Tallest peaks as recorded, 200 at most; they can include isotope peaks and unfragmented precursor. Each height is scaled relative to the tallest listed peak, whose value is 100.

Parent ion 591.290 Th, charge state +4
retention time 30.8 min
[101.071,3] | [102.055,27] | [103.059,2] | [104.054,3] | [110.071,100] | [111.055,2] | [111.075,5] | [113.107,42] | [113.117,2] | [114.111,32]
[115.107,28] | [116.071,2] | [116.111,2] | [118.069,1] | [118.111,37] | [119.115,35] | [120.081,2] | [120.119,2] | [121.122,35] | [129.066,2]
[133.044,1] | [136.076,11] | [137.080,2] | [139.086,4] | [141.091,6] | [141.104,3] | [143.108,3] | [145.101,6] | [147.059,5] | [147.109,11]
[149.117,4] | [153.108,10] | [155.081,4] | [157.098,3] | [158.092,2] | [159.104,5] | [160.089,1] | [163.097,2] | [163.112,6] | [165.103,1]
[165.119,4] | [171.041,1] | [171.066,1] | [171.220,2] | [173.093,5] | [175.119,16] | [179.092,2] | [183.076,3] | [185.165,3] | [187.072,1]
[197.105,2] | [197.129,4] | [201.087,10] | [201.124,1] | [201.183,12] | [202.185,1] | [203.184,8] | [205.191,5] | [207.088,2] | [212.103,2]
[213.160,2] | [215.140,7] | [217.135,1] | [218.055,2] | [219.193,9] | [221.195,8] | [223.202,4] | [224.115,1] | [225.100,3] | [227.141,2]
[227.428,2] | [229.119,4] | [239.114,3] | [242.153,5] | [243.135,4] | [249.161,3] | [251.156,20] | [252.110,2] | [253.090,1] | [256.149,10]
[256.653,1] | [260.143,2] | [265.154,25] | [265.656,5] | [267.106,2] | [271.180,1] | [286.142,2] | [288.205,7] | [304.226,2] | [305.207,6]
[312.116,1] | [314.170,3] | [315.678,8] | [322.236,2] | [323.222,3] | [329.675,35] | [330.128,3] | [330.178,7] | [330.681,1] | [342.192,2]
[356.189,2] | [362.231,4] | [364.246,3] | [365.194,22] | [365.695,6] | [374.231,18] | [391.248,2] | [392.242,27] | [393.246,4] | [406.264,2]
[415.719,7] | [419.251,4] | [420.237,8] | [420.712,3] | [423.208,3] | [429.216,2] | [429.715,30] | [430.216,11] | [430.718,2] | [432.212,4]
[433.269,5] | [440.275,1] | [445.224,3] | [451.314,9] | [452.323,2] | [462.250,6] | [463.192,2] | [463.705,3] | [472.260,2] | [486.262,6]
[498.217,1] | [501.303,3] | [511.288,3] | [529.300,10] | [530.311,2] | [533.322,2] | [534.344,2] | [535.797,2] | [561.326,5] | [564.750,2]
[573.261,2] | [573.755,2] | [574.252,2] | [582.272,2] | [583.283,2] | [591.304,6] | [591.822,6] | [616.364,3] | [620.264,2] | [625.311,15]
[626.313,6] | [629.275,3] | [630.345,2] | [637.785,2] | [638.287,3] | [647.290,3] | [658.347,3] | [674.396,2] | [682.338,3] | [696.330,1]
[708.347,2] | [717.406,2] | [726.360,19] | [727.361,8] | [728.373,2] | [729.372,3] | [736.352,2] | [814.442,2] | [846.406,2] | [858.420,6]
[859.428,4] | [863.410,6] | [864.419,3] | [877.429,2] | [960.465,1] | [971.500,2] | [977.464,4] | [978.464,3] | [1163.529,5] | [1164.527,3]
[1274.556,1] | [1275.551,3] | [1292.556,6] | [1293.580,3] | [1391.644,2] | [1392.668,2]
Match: [iTRAQ8plex]-SHEAEIVEGENHTYC[Propionamide]IR, very likely, 90%
Chemical formula: C93[13C]7H156N29[15N]O34S
Theoretical neutral mass: 2361.1326 Da
Explained intensity: 70%
Cleavages seen: 15 of 16
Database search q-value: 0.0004
Taxon: Capra hircus
Stretches of unproven order: G9-E10
Identified fragments:
m/z 175.119: y_1
m/z 288.205: y_2
m/z 462.250: y_3
m/z 625.311: y_4
m/z 726.360: y_5
m/z 863.410: y_6
m/z 432.212: y_6^2
m/z 977.464: y_7
m/z 1163.529: y_9
m/z 582.272: y_9^2
m/z 1292.556: y_10
m/z 1391.644: y_11
m/z 696.330: y_11^2
m/z 392.242: b_1
m/z 529.300: b_2
m/z 265.154: b_2^2
m/z 658.347: b_3
m/z 329.675: b_3^2
m/z 729.372: b_4
m/z 365.194: b_4^2
m/z 858.420: b_5
m/z 429.715: b_5^2
m/z 971.500: b_6
m/z 486.262: b_6^2
m/z 535.797: b_7^2
m/z 158.092: y_1-NH3
m/z 271.180: y_2-NH3
m/z 445.224: y_3-NH3
m/z 708.347: y_5-H2O
m/z 846.406: y_6-NH3
m/z 423.208: y_6-H2O^2
m/z 573.261: y_9-H2O^2
m/z 573.755: y_9-NH3^2
m/z 1274.556: y_10-H2O
m/z 1275.551: y_10-NH3
m/z 637.785: y_10-H2O^2
m/z 638.287: y_10-NH3^2
m/z 511.288: b_2-H2O
m/z 256.149: b_2-H2O^2
m/z 356.189: b_4-H2O^2
m/z 420.712: b_5-H2O^2
m/z 364.246: a_1
m/z 501.303: a_2
m/z 630.345: a_3
m/z 173.093: internal EA-CO
m/z 183.076: internal EA-H2O
m/z 185.165: internal IV-CO
m/z 187.072: internal EG
m/z 201.087: internal EA
m/z 201.124: internal VE-CO
m/z 213.160: internal IV
m/z 215.140: internal EI-CO
m/z 224.115: internal NH-CO
m/z 229.119: internal VE
m/z 239.114: internal HT
m/z 243.135: internal EI
m/z 252.110: internal NH
m/z 267.106: internal HE
m/z 312.116: internal EAE-H2O
m/z 314.170: internal AEI
m/z 330.128: internal EAE
m/z 102.055: immonium E
m/z 110.071: immonium H
m/z 136.076: immonium Y
m/z 113.107: reporter ion
m/z 113.117: reporter ion
m/z 114.111: reporter ion
m/z 115.107: reporter ion
m/z 116.111: reporter ion
m/z 118.111: reporter ion
m/z 119.115: reporter ion
m/z 120.119: reporter ion
m/z 121.122: reporter ion
m/z 103.059: immonium E iso1
m/z 111.075: immonium H iso1
m/z 137.080: immonium Y iso1
m/z 256.653: b_2-H2O^2 iso1
m/z 265.656: b_2^2 iso1
m/z 330.178: b_3^2 iso1
m/z 330.681: b_3^2 iso2
m/z 365.695: b_4^2 iso1
m/z 393.246: b_1 iso1
m/z 430.216: b_5^2 iso1
m/z 430.718: b_5^2 iso2
m/z 574.252: y_9-NH3^2 iso1
m/z 626.313: y_4 iso1
m/z 727.361: y_5 iso1
m/z 859.428: b_5 iso1
m/z 864.419: y_6 iso1
m/z 978.464: y_7 iso1
m/z 1164.527: y_9 iso1

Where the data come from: Sample species: Capra hircus. Experimental condition: strain: Anhui white goat; material: ovary; itraq mix: prepubertal and pubertal ovaries. Proteolysis: trypsin. Measured on Q Exactive HF.